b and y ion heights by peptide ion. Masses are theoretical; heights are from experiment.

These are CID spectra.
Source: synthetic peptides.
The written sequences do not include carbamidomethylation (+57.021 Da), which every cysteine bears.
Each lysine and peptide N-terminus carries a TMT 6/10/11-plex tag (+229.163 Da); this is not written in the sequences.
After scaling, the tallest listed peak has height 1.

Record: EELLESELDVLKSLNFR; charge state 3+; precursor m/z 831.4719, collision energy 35
322.19: 0.03 y2
359.21: 0.08 b1
436.23: 0.05 y3
488.26: 0.18 b2
497.31: 0.06 y6++
549.31: 0.04 y4
553.85: 0.08 y7++
601.34: 0.19 b3
603.38: 1.00 y8++
636.35: 0.17 y5
660.90: 0.09 y9++
714.42: 0.21 b4
717.44: 0.19 y10++
781.96: 0.04 y11++
843.47: 0.27 b5
890.00: 0.11 y13++
929.03: 0.29 b12++
930.50: 0.16 b6
946.54: 0.15 y14++
972.55: 0.04 b13++
993.60: 0.12 y6
1003.08: 0.23 y15++
1029.09: 0.03 b14++
1059.54: 0.20 b7
1067.60: 0.19 y16++
1086.11: 0.18 b15++
1106.69: 0.09 y7
1159.65: 0.18 b16++
1172.62: 0.06 b8
1205.76: 0.06 y8
1287.65: 0.44 b9
1320.78: 0.05 y9
1386.72: 0.04 b10
1433.87: 0.03 y10
1499.80: 0.03 b11
1649.94: 0.01 y12

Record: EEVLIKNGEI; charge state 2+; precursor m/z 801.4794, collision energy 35
359.21: 0.16 b1
488.26: 0.41 b2
585.88: 0.52 b6++
587.32: 0.34 b3
642.90: 0.42 b7++
671.41: 0.31 b8++
700.41: 0.51 b4
735.93: 1.00 b9++
789.47: 0.35 y5
813.49: 0.24 b5
902.55: 0.29 y6
1015.63: 0.34 y7
1114.70: 0.25 y8
1170.75: 0.03 b6
1243.75: 0.16 y9

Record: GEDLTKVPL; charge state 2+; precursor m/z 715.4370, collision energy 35
229.15: 0.01 y2
343.24: 0.02 y4++
416.23: 0.03 b2
531.26: 0.24 b3
551.83: 0.40 b6++
572.34: 0.01 y8++
601.36: 1.00 b7++
644.35: 0.03 b4
649.89: 0.05 b8++
685.48: 0.02 y4
745.39: 0.02 b5
786.53: 0.04 y5
899.61: 0.18 y6
1014.64: 0.02 y7
1102.65: 0.02 b6
1201.72: 0.04 b7

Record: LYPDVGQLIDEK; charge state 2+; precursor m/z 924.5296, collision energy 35
343.25: 0.33 b1
376.28: 0.16 y1
487.79: 0.07 y6++
505.32: 0.66 y2
506.32: 0.76 b2
603.37: 0.02 b3
620.35: 0.24 y3
671.87: 0.03 y10++
718.40: 0.83 b4
733.43: 0.16 y4
753.41: 0.11 y11++
817.47: 0.17 b5
846.51: 0.18 y5
874.49: 0.07 b6
974.57: 0.06 y6
1002.55: 0.11 b7
1031.59: 0.32 y7
1115.63: 0.11 b8
1130.66: 0.71 y8
1228.71: 0.15 b9
1245.69: 0.08 y9
1342.74: 0.92 y10
1343.74: 1.00 b10
1472.78: 0.11 b11
1505.80: 0.25 y11

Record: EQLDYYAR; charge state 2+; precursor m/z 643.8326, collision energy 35
359.21: 0.06 b1
409.22: 0.01 y3
487.27: 0.07 b2
572.28: 0.92 y4
600.36: 0.05 b3
687.31: 0.03 y5
715.38: 1.00 b4
800.39: 0.03 y6
878.45: 0.16 b5
928.45: 0.07 y7
1041.51: 0.10 b6
1112.55: 0.09 b7

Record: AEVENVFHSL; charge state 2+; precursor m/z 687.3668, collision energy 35
301.21: 0.01 b1
356.19: 0.14 y3
430.25: 0.04 b2
472.75: 0.02 y8++
503.26: 0.07 y4
529.32: 0.04 b3
537.27: 0.01 y9++
578.30: 0.96 b8++
602.33: 0.02 y5
621.82: 1.00 b9++
658.36: 0.09 b4
716.37: 0.03 y6
772.40: 0.14 b5
845.42: 0.01 y7
871.47: 0.40 b6
944.48: 0.02 y8
1018.54: 0.77 b7